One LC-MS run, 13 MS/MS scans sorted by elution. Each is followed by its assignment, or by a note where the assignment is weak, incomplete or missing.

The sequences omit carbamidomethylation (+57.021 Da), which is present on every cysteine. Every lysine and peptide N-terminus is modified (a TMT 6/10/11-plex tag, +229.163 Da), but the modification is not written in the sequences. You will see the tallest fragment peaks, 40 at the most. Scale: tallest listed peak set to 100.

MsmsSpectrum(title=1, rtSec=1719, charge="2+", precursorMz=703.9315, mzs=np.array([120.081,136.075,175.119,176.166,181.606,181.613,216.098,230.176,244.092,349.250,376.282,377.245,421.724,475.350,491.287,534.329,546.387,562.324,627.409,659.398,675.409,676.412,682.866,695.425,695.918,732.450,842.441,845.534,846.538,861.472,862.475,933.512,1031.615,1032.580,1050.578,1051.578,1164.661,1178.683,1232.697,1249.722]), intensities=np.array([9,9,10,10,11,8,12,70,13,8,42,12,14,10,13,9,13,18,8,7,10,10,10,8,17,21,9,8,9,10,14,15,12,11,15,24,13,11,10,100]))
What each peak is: F immonium (120.081), a_1 (349.250), y_1 (376.282), b_1 (377.245), y_2 (475.350), b_2 (491.287), a_3 (534.329), y_3 (546.387), b_3 (562.324), b_4 (675.409), precursor-17^2 (695.425), y_5 (732.450), y_6 (845.534), b_6 (861.472)
Possible peptides: {"FNAIGEAVK": 0.99}
Calculated monoisotopic mass: 1405.8335 Da; Cleavages seen: 7 of 8; Taxon: Escherichia coli

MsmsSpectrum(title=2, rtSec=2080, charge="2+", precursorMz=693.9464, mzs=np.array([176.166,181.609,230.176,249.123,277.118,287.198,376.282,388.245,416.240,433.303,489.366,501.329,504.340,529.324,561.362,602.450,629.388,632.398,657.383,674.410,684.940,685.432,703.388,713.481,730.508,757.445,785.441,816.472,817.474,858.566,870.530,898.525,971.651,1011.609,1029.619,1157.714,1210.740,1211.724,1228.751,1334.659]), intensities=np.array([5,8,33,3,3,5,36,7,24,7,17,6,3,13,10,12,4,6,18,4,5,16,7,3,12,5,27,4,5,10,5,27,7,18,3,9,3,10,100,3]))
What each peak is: b_1 (287.198), y_1 (376.282), a_2 (388.245), b_2 (416.240), y_2 (489.366), a_3 (501.329), b_3 (529.324), y_3 (602.450), a_4 (629.388), b_4 (657.383), precursor-18^2 (684.940), precursor-17^2 (685.432), y_4-17 (713.481), y_4 (730.508), a_5 (757.445), b_5 (785.441), y_5 (858.566), a_6 (870.530), b_6 (898.525), y_6 (971.651), b_7 (1011.609)
Possible peptides: {"GELQQLIK": 0.99}
Calculated monoisotopic mass: 1385.8648 Da; Cleavages seen: 7 of 7; Taxon: Escherichia coli

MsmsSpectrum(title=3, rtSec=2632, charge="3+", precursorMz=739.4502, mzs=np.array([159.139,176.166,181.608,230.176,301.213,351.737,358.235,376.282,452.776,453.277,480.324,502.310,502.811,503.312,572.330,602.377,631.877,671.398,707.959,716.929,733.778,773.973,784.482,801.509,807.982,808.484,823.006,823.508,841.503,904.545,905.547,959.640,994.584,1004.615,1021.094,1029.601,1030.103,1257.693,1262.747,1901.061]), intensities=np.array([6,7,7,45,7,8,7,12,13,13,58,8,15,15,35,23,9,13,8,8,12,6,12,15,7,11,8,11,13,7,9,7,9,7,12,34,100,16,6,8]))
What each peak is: b_1 (301.213), b_2 (358.235), y_1 (376.282), y_4^2 (480.324), b_4 (572.330), y_3 (602.377), y_7^2 (631.877), b_5 (671.398), y_9^2 (716.929), precursor-17^3 (733.778), b_6 (784.482), b_12^2 (807.982), b_12^2 13C (808.484), y_11^2 (823.006), y_11^2 13C (823.508), b_7 (841.503), y_4 (959.640), b_11 (1257.693), y_7 (1262.747)
Possible peptides: {"AGVDVLGISTDKPEK": 0.99}
Calculated monoisotopic mass: 2215.3032 Da; Cleavages seen: 10 of 14; Taxon: Escherichia coli

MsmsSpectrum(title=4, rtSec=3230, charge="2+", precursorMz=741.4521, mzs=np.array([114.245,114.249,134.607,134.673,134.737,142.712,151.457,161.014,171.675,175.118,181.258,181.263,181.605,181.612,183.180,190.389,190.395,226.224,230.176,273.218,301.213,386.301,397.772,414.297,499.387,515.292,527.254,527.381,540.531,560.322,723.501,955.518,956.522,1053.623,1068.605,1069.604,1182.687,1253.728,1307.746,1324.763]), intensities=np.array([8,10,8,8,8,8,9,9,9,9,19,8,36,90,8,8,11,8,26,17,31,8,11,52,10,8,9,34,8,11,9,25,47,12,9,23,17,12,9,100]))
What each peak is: y_1 (175.118), a_1 (273.218), b_1 (301.213), a_2 (386.301), b_2 (414.297), a_3 (499.387), b_3 (527.381), b_5 (723.501), y_9 (955.518), y_10 (1068.605)
Possible peptides: {"AIIPVAEEVGVR": 0.90}
Calculated monoisotopic mass: 1480.8816 Da; Cleavages seen: 5 of 11; Taxon: Escherichia coli

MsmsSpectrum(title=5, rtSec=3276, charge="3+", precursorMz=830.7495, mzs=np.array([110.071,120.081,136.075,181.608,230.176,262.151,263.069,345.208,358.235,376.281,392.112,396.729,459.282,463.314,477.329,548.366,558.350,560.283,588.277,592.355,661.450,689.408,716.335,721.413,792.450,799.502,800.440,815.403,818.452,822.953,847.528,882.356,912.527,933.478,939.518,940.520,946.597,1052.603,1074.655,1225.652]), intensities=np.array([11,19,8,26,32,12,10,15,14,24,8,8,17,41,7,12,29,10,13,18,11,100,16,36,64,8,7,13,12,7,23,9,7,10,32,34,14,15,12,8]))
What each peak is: F immonium (120.081), Y immonium (136.075), int(M[Oxidation]D) (263.069), y_4^2 (345.208), b_1 (358.235), y_1 (376.281), b_2 (459.282), y_2 (463.314), b_3 (558.350), y_3 (592.355), y_4 (689.408), b_4 (721.413), b_5 (792.450), y_5-18 (800.440), y_5 (818.452), y_6 (933.478), b_6 (939.518), b_6 13C (940.520), b_7 (1052.603)
Possible peptides: {"QTVYAFLGDGEM[Oxidation]DEPESK": 0.99}
Calculated monoisotopic mass: 2489.2038 Da; Cleavages seen: 13 of 17; Taxon: Escherichia coli

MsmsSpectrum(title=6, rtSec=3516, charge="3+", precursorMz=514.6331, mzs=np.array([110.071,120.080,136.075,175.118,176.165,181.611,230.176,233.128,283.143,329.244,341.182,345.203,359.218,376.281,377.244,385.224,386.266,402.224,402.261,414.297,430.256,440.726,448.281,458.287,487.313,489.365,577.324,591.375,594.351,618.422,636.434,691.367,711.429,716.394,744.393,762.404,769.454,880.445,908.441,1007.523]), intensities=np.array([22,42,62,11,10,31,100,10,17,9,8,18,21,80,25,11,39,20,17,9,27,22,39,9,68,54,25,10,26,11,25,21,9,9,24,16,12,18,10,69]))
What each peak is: H immonium (110.071), Y immonium (136.075), y_1 (175.118), b_1 (345.203), b_2 (458.287), b_4-18 (594.351), b_5 (711.429)
Possible peptides: {"DLPGVRYHTVR": 0.60}

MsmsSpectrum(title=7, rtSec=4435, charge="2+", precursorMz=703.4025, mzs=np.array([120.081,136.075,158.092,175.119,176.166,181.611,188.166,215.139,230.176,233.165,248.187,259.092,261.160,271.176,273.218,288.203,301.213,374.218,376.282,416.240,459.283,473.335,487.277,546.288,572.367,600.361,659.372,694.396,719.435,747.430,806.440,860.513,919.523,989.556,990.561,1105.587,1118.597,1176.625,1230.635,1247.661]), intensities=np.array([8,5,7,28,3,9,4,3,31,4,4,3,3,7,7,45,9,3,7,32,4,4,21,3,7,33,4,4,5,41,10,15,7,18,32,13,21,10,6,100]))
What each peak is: F immonium (120.081), y_1-17 (158.092), y_1 (175.119), int(IF-28) (233.165), int(EE) (259.092), int(IF) (261.160), y_2-17 (271.176), y_2 (288.203), b_2 (416.240), a_3 (459.283), b_3 (487.277), y_4 (546.288), b_4 (600.361), y_5 (659.372), precursor-18^2 (694.396), b_5 (747.430), y_6 (806.440), b_6 (860.513), y_7 (919.523), b_7 (989.556), y_8 (990.561), y_9 (1105.587), b_8 (1118.597)
Possible peptides: {"ADAIFIEELR": 0.99}
Calculated monoisotopic mass: 1404.7816 Da; Cleavages seen: 9 of 9; Taxon: Escherichia coli

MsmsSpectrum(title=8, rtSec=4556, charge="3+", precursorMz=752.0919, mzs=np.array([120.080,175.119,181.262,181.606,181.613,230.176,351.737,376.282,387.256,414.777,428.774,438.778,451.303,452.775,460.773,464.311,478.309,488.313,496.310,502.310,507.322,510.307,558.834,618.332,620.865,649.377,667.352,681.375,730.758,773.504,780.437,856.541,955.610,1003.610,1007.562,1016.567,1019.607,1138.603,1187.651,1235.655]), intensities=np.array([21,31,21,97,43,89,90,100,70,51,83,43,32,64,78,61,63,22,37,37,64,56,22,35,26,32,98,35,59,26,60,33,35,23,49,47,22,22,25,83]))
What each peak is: b_2^2 (351.737), y_1 (376.282), b_3^2 (387.256), b_4^2 (460.773), y_2 (507.322), b_5^2 (510.307), b_6^2 (558.834), y_9^2 (618.332), y_3 (667.352), b_9^2 (681.375), precursor-64^3 (730.758), b_3 (773.504), y_4 (780.437), b_4-64 (856.541), b_5-64 (955.610), y_7 (1007.562), b_5 (1019.607), y_8 (1138.603), y_9 (1235.655)
Possible peptides: {"KDAM[Oxidation]VPMGGLLCMK": 0.99}
Calculated monoisotopic mass: 2253.2326 Da; Cleavages seen: 11 of 13; Taxon: Escherichia coli

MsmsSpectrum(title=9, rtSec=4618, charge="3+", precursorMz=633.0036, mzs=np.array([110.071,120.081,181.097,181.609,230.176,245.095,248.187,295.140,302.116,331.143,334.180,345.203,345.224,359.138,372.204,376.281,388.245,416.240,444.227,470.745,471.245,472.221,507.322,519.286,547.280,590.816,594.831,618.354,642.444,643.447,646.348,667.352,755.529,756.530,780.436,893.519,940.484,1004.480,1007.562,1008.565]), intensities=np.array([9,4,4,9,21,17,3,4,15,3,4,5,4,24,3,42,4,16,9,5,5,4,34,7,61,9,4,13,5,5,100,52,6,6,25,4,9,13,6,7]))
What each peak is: int(PM[Oxidation]) (245.095), int(PM[Oxidation]G) (302.116), y_3^2 (334.180), b_1 (345.203), y_1 (376.281), a_2 (388.245), b_2 (416.240), y_2 (507.322), a_3 (519.286), b_3 (547.280), a_4 (618.354), b_4 (646.348), y_3 (667.352), y_4 (780.436), y_5 (893.519), b_8-64 (940.484), b_8 (1004.480), y_7 (1007.562), y_7 13C (1008.565)
Possible peptides: {"DAMVPM[Oxidation]GGLLCMK": 0.99}
Calculated monoisotopic mass: 1895.9747 Da; Cleavages seen: 10 of 12; Taxon: Escherichia coli

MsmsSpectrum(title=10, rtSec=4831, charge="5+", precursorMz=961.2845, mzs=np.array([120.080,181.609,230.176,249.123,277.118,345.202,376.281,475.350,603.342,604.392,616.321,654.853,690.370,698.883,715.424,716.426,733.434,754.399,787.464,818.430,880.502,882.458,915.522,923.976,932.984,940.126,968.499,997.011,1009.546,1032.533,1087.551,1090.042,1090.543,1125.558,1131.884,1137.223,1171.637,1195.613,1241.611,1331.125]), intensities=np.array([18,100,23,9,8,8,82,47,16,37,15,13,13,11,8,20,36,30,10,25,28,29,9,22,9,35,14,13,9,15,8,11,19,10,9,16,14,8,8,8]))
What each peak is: F immonium (120.080), int(EF-28) (249.123), int(EF) (277.118), y_1 (376.281), y_2 (475.350), b_3 (603.342), y_3 (604.392), b_9^2 (654.853), b_10^2 (690.370), y_4-18 (715.424), b_4 (716.426), y_4 (733.434), b_11^2 (754.399), b_5 (787.464), b_12^2 (818.430), y_5 (880.502), b_13^2 (882.458), b_6 (915.522), b_14-18^2 (923.976), b_14^2 (932.984), b_15^2 (968.499), b_16^2 (997.011), y_6 (1009.546), b_17^2 (1032.533), b_18^2 (1090.042), b_18^2 13C (1090.543), b_19^2 (1125.558), b_28^3 (1137.223), b_8 (1171.637), y_8 (1195.613), b_31^3 (1241.611)
Possible peptides: {"LMEIAQQQHAQQQTAGADASANNAKDDDVVDAEFEEVK": 0.99}
Calculated monoisotopic mass: 4801.3710 Da; Cleavages seen: 25 of 37; Taxon: Escherichia coli

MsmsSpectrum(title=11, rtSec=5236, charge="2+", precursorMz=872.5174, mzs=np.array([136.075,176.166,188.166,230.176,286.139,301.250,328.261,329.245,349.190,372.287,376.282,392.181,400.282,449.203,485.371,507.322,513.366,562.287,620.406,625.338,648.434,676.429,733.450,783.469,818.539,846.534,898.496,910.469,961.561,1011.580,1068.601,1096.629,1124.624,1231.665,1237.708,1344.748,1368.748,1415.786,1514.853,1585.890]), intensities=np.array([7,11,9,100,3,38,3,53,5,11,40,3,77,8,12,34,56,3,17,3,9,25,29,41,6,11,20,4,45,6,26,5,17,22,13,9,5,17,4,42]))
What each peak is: Y immonium (136.075), int(GID) (286.139), a_1 (301.250), b_1 (329.245), a_2 (372.287), y_1 (376.282), int(IDY) (392.181), b_2 (400.282), int(YGID) (449.203), a_3 (485.371), y_2 (507.322), b_3 (513.366), y_3 (620.406), a_4 (648.434), b_4 (676.429), b_5 (733.450), y_4 (783.469), a_6 (818.539), b_6 (846.534), y_5 (898.496), b_7 (961.561), y_6 (1011.580), y_7 (1068.601), a_8 (1096.629), b_8 (1124.624), y_8 (1231.665), b_9 (1237.708), y_9 (1344.748), b_10 (1368.748), y_10 (1415.786)
Possible peptides: {"VALYGIDYLMK": 0.99}
Calculated monoisotopic mass: 1743.0047 Da; Cleavages seen: 10 of 10; Taxon: Escherichia coli

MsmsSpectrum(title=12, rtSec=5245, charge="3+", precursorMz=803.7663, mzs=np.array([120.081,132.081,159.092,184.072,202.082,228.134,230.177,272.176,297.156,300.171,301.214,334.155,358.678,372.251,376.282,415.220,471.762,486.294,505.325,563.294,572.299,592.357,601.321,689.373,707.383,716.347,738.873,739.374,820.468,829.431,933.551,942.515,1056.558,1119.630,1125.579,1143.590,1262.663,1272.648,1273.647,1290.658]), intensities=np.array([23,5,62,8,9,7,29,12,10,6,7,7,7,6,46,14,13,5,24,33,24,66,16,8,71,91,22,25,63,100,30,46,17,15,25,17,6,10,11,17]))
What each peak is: F immonium (120.081), W immonium (159.092), int(NS-18) (184.072), int(NS) (202.082), int(LN) (228.134), int(WL-28) (272.176), int(WL) (300.171), b_1 (301.214), int(FW) (334.155), b_2 (372.251), y_1 (376.282), b_3 (486.294), y_2 (505.325), y_3 (592.357), b_4 (601.321), y_4-18 (689.373), y_4 (707.383), b_5 (716.347), y_5 (820.468), b_6 (829.431), y_6 (933.551), b_7 (942.515), b_8 (1056.558), y_7 (1119.630), b_9-18 (1125.579), b_9 (1143.590), a_10 (1262.663), b_10-18 (1272.648), b_10-17 (1273.647), b_10 (1290.658)
Possible peptides: {"AANDDLLNSFWLLDSEK": 0.99}
Calculated monoisotopic mass: 2408.2629 Da; Cleavages seen: 16 of 16; Taxon: Escherichia coli

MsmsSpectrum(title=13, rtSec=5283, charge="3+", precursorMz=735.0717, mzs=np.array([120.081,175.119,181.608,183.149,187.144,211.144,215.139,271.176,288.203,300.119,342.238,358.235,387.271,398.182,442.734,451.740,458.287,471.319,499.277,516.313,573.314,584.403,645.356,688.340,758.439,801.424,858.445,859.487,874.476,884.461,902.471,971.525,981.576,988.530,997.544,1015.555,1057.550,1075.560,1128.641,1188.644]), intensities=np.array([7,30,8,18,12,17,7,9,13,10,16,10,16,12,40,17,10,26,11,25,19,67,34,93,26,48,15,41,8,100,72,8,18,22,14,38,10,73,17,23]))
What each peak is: y_1 (175.119), int(LT-28) (187.144), int(LT) (215.139), y_2-17 (271.176), y_2 (288.203), y_3 (387.271), y_4 (516.313), y_5 (645.356), b_4 (688.340), y_6 (758.439), b_5 (801.424), y_7 (859.487), a_6 (874.476), b_6-18 (884.461), b_6 (902.471), y_8 (988.530), b_7-18 (997.544), b_7 (1015.555), y_9-18 (1057.550), y_9 (1075.560), b_8 (1128.641), y_10 (1188.644)
Possible peptides: {"IDDDLTLLSETLEEVLR": 0.99}
Calculated monoisotopic mass: 2202.1834 Da; Cleavages seen: 13 of 16; Taxon: Escherichia coli

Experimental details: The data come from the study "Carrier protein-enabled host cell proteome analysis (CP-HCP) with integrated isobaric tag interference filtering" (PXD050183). Sample origin: Escherichia coli. Sample details: strain: DH5-alpha; material: cell lysate digest; medium: LB broth. Protease: trypsin. Instrument: Orbitrap Fusion; fragmentation: HCD.